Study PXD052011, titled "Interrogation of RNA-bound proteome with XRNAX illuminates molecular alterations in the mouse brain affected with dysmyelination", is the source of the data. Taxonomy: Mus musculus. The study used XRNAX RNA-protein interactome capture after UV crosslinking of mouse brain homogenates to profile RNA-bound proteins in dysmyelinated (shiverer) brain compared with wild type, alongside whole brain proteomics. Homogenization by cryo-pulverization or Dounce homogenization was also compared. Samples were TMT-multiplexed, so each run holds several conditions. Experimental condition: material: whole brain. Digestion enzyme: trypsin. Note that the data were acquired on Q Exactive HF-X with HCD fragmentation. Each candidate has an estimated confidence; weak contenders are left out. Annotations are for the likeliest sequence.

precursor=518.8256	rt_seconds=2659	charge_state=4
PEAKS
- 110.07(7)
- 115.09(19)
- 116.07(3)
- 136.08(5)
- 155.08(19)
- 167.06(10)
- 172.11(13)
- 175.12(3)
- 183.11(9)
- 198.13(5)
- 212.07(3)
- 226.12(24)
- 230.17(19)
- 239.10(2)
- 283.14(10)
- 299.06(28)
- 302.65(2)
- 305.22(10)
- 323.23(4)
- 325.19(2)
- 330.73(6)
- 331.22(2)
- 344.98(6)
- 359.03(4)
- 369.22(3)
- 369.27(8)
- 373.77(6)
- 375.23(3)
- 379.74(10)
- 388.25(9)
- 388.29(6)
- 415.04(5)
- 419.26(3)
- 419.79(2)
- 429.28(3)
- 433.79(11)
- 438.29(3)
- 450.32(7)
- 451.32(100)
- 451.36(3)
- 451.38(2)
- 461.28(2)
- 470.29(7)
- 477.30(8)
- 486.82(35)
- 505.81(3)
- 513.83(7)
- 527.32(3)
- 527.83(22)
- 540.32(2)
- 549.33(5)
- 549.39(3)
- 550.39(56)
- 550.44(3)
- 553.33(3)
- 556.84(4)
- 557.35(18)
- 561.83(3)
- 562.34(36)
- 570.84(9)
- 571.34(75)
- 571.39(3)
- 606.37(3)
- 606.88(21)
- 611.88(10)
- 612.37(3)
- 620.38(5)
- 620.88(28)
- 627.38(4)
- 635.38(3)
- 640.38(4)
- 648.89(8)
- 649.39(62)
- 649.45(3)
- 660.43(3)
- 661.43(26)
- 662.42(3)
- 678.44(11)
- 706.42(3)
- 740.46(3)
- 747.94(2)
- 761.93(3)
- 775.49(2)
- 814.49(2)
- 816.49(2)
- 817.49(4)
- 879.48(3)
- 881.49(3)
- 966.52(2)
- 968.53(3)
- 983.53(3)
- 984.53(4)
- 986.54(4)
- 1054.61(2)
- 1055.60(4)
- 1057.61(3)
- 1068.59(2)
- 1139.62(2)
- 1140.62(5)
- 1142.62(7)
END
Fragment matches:
y(1) 451.32
b(5)^2 571.34
b(7)^2 649.39
y(2) 550.39
b(5)-H2O^2 562.34
b(6)^2 620.88
y(3)-NH3 661.43
int. PQ 226.12
b(4)^2 527.83
int. GP 155.08
b(2)^2 433.79
tag ion 305.22
b(6)-H2O^2 611.88
y(4)-NH3^2 379.74
int. GPQ 283.14
y(4)^2 388.25
b(1)^2 369.27
b(3)^2 477.30
int. PQ-CO 198.13
b(6)-NH3^2 612.37
y(3)-NH3^2 331.22
int. PQV 325.19
Match: (tmtpro)-K(tmtpro)ESTSVGPQVK(tmtpro)
ID confidence: near certain
Other candidates: none in contention
Elemental formula: C73[13C]21H161N17[15N]6O27
Precursor error: +13.2 ppm
Matched intensity: 55%
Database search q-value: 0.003
Protein: Zinc finger CCCH domain-containing protein 18 (Zc3h18, Q0P678)
Organism: Mus musculus
Precursor neutral mass: 2071.273 Da
Residues whose order the peaks leave open: P8-Q9